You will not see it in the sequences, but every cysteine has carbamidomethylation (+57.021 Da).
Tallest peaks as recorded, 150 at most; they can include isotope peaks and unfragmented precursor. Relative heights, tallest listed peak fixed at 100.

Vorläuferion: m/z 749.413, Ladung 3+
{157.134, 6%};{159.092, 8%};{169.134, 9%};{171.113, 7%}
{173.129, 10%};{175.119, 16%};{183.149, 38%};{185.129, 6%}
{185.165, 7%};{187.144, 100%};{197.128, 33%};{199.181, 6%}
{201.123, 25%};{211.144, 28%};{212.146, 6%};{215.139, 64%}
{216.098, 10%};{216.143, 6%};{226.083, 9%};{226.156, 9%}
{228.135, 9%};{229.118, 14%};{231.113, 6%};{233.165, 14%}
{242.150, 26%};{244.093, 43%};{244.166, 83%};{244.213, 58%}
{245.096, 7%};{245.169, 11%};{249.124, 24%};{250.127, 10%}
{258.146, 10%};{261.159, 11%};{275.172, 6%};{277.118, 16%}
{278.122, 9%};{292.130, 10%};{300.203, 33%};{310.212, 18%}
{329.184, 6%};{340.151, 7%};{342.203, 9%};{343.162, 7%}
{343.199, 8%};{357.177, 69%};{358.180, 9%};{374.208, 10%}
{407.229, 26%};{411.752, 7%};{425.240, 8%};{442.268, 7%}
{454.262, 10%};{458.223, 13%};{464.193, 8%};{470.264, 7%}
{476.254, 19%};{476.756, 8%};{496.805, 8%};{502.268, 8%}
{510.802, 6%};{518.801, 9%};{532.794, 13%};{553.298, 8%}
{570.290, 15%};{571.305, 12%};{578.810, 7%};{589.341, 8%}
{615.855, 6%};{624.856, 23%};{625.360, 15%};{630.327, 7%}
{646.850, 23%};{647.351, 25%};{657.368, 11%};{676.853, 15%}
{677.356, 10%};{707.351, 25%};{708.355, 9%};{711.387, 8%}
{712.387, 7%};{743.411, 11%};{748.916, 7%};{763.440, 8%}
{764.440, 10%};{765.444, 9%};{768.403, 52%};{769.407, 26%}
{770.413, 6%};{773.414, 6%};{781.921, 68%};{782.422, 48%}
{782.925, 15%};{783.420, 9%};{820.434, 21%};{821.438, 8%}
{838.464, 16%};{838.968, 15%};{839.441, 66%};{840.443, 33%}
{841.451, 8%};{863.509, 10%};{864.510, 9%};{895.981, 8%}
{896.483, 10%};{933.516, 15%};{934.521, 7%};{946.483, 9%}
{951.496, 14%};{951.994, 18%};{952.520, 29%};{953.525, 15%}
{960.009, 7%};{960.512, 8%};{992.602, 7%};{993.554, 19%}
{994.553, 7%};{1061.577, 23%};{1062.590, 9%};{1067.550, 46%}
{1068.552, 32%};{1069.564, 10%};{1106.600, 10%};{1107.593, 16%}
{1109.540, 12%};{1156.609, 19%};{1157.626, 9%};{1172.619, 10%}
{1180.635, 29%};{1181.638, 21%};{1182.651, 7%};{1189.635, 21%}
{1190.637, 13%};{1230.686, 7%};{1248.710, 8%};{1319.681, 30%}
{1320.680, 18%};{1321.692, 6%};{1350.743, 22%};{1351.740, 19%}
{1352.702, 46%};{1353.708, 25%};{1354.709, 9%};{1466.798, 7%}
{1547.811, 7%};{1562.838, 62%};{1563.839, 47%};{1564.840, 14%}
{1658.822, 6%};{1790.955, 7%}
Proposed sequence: ITIQDLPIYQQLLHYYPK
Est. probability: 0.99
Modifications: none
Elemental formula: C108H164N24O28
Bond coverage: 14 of 17
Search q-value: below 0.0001
Species: Entamoeba histolytica
Precursor neutral mass: 2245.217 Da
Residues the ladder does not order: I1-T2, P7-I8, P17-K18
Peaks accounted for: y(2) +PK 244.166, y(3) +Y 407.229, y(4) +Y 570.290, y(5) +H 707.351, y(6) +L 820.434, y(7) +L 933.516, y(8) +Q 1061.577, y(9) +Q 1189.635, y(10) +Y 1352.702, y(10)(2+) 676.853, y(12) +PI 1562.838, y(12)(2+) 781.921, y(13)(2+) +L 838.464, y(14) +D 1790.955, y(14)(2+) 895.981, y(15)(2+) +Q 960.009, b(2) +IT 215.139, b(5) +IQD 571.305, y(2)-H2O 226.156, y(9)-NH3 1172.619, y(12)-NH3(2+) 773.414, y(15)-NH3(2+) 951.496, b(2)-H2O 197.128, b(3)-H2O 310.212, b(5)-H2O 553.298, b(7)-H2O 763.440, a(2) 187.144, precursor-H2O(3+) 743.411, int. TIQ 343.199, int. IQD 357.177, int. PIY 374.208, int. TIQD 458.223, int. HYY 464.193, int. IQDL 470.264, int. PIYQ 502.268, int. PIYQQ 630.327, b(2) isotope 216.143, y(2) isotope 245.169, int. IQD isotope 358.180, y(10)(2+) isotope 677.356, y(5) isotope 708.355, y(12)(2+) isotope 782.422, y(12)(2+) 2nd isotope 782.925, y(12)(2+) 3rd isotope 783.420, y(6) isotope 821.438, y(13)(2+) isotope 838.968, y(14)(2+) isotope 896.483, y(7) isotope 934.521, y(15)-NH3(2+) isotope 951.994, y(15)(2+) isotope 960.512, y(9) isotope 1190.637, y(10) isotope 1353.708, y(10) 2nd isotope 1354.709, y(12) isotope 1563.839, y(12) 2nd isotope 1564.840

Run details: The biological material was derived from Entamoeba histolytica HM-1:IMSS. Experimental condition: strain: HM-1:IMSS; material: trophozoites; genotype: empty vector (pEhEx-HA mock); treatment: DSP crosslinking; medium: BIS medium; extract: anti-HA co-immunoprecipitation eluate. Protein cleavage by trypsin. Mass spectrometer used: Orbitrap Fusion Lumos.